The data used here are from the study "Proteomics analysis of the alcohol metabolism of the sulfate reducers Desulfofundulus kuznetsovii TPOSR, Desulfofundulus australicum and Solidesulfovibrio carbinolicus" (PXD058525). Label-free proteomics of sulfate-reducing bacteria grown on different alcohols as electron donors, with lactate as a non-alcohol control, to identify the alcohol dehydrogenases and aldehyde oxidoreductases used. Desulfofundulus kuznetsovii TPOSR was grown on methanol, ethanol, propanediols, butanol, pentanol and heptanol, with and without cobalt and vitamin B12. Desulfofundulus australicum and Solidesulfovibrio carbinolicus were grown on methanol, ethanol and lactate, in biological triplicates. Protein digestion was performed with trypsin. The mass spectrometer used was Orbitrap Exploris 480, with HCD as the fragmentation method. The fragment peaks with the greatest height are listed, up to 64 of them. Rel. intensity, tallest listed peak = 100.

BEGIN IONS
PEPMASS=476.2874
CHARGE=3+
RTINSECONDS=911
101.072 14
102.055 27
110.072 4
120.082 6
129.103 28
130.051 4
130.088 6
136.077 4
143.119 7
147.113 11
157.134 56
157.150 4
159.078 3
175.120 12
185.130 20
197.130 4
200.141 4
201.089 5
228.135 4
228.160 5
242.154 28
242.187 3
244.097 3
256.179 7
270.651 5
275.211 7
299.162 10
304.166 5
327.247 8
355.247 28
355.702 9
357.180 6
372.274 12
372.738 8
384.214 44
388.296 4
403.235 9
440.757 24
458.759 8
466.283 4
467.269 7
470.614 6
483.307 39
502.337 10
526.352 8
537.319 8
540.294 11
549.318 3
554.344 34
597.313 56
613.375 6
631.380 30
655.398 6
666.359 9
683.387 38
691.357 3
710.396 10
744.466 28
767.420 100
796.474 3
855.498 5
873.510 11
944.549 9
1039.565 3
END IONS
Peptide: RVVQAEIENLKK (99%)
PTMs: none; Explained intensity: 48%; Bonds covered: 10 of 11; Residues whose order the peaks leave open: R1-V2
Assigned peaks: 101.072 Q immonium, 102.055 E immonium, 120.082 b2-17^2, 129.103 y1-18, 130.088 y1-17, 147.113 y1, 242.154 b4^2, 256.179 b2, 275.211 y2, 327.247 a3, 355.247 b3, 357.180 internal IEN, 372.738 y6^2, 388.296 y3, 466.283 b4-17, 470.614 precursor-17^3, 483.307 b4, 502.337 y4, 526.352 a5, 537.319 b5-17, 554.344 b5, 613.375 y5-18, 631.380 y5, 666.359 b6-17, 683.387 b6, 744.466 y6, 796.474 b7, 855.498 y7-18, 873.510 y7, 944.549 y8, 1039.565 b9
Likely also present: ALGLGHVER, charge 2, m/z 476.27; its peaks: 175.120 y1, 185.130 b2, 304.166 y2, 403.235 y3, 540.294 y4, 549.318 b6, 597.313 y5, 710.396 y6, 767.420 y7